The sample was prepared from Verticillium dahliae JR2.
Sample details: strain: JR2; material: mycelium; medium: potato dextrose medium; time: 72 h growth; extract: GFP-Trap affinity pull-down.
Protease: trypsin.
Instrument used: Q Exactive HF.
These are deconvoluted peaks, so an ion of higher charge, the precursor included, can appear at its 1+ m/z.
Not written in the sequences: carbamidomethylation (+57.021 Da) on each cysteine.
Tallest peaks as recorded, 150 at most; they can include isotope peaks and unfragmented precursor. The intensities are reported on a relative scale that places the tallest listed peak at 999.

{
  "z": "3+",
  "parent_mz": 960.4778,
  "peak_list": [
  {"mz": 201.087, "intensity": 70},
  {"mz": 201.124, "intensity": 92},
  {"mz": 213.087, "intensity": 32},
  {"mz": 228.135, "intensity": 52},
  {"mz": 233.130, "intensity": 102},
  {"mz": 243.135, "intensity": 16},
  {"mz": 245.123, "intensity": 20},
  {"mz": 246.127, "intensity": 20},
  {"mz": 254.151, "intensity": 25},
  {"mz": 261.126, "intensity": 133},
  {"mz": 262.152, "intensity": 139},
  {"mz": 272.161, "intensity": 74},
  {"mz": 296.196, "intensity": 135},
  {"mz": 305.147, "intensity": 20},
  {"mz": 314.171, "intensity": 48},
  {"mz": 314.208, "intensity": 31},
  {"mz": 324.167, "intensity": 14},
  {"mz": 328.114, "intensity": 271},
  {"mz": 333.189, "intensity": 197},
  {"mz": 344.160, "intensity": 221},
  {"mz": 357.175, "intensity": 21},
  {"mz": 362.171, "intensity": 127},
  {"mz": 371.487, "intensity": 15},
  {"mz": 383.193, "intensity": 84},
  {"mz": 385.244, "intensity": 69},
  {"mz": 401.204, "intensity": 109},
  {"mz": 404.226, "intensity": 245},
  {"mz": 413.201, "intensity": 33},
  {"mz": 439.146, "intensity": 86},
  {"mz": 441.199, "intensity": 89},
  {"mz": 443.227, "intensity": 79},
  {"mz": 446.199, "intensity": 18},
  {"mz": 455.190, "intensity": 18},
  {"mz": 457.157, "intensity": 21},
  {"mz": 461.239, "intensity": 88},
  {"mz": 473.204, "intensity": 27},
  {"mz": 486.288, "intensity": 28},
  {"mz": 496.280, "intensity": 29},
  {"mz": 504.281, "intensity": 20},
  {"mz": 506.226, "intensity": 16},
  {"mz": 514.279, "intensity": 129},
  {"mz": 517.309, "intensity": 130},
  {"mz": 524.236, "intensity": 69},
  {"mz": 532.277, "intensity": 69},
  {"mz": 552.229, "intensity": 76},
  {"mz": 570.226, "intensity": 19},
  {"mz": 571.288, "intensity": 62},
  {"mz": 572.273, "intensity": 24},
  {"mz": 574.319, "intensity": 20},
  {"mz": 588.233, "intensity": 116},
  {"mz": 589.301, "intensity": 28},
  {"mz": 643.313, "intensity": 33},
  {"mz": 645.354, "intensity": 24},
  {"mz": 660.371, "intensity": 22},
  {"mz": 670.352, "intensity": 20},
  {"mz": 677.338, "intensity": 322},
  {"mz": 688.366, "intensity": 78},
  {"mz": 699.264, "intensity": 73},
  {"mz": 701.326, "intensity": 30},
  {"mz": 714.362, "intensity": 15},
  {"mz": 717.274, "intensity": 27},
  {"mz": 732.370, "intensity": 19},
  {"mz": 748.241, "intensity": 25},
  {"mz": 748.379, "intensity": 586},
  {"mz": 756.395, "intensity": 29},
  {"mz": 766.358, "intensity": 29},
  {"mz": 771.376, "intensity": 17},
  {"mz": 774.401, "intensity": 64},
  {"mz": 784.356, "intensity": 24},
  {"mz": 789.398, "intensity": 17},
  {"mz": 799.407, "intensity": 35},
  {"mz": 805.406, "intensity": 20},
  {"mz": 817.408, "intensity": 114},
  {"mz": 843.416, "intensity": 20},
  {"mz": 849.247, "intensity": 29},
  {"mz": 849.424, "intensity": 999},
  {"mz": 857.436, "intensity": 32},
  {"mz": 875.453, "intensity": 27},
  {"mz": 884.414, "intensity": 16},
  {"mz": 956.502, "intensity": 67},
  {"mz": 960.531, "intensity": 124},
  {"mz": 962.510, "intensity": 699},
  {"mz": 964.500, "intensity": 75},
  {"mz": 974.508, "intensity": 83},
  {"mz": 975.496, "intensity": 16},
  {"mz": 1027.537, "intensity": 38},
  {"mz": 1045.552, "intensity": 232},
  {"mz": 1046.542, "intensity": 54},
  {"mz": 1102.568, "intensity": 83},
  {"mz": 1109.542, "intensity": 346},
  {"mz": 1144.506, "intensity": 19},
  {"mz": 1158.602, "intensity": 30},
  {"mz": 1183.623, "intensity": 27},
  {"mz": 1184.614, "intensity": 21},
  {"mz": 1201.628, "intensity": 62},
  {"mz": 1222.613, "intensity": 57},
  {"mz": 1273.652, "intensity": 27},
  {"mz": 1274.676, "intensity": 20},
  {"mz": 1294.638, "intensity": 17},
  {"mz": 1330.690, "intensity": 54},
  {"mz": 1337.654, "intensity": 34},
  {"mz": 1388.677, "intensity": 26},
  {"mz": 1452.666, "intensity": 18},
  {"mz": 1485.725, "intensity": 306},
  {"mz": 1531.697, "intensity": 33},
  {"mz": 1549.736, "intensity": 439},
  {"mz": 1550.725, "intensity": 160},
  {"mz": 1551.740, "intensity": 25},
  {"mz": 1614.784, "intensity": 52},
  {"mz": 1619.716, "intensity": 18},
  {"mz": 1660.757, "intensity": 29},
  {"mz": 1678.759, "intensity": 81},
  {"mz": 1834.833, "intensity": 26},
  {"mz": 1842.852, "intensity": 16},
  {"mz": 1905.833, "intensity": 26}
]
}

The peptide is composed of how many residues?
It has 27 residues.

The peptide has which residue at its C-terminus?
Arginine (R).

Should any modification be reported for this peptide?
Yes, it is modified: oxidation on M18.

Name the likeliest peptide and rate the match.
LSLAEPYTVAGVEPDDLM(+15.99)LTACLAASR
Match confidence: 99%

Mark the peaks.
849.424 (y(8)) | 962.510 (y(9)) | 748.379 (y(7)) | 1549.736 (y(14)) | 1109.542 (y(10)) | 677.338 (y(6)) | 1485.725 (y(14)-CH4SO) | 328.114 (int. PDD) | 404.226 (y(4)) | 1045.552 (b(10)) | 344.160 (int. PYT-H2O) | 333.189 (y(3)) | 262.152 (y(2)) | 296.196 (b(3)-H2O) | 261.126 (int. LM(+15.99)) | 517.309 (y(5)) | 514.279 (b(5)) | 362.171 (int. PYT) | 588.233 (int. PDDLM(+15.99)) | 401.204 (int. SLAE) | 233.130 (int. LM(+15.99)-CO) | 201.124 (b(2)) | 441.199 (int. VEPD) | 461.239 (int. PYTV) | 383.193 (int. GVEP) | 1102.568 (b(11)) | 974.508 (b(9)) | 1678.759 (y(15)) | 272.161 (int. SLA) | 201.087 (int. AE) | 385.244 (b(4)) | 532.277 (int. PYTVA) | 956.502 (b(9)-H2O) | 774.401 (b(7)) | 1201.628 (b(12)) | 1222.613 (y(11)) | 1330.690 (b(13)) | 228.135 (int. VAG) | 1614.784 (y(15)-CH4SO) | 314.171 (int. LAE) | 1027.537 (b(10)-H2O) | 1337.654 (y(12)) | 1531.697 (y(14)-H2O) | 213.087 (int. PD) | 857.436 (b(8)-H2O) | 314.208 (b(3)) | 756.395 (b(7)-H2O) | 496.280 (b(5)-H2O) | 1660.757 (y(15)-H2O) | 766.358 (y(14)-H2O²⁺) | 589.301 (int. PYTVAG) | 486.288 (a(5)) | 1183.623 (b(12)-H2O) | 1273.652 (y(12)-CH4SO) | 875.453 (b(8)) | 1388.677 (y(13)-CH4SO) | 1834.833 (y(17)) | 254.151 (int. SLA-H2O) | 357.175 (int. AGVE) | 457.157 (int. EPDD) | 245.123 (y(2)-NH3) | 1452.666 (y(13))

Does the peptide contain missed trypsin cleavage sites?
None were missed.

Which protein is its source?
Plasma membrane ATPase (BJF96_g5017, A0A2J8C3N6), residues 393 to 419.

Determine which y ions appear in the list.
y2, y3, y4, y5, y6, y7, y8, y9, y10, y11, y12, y13, y14, y15 and y17.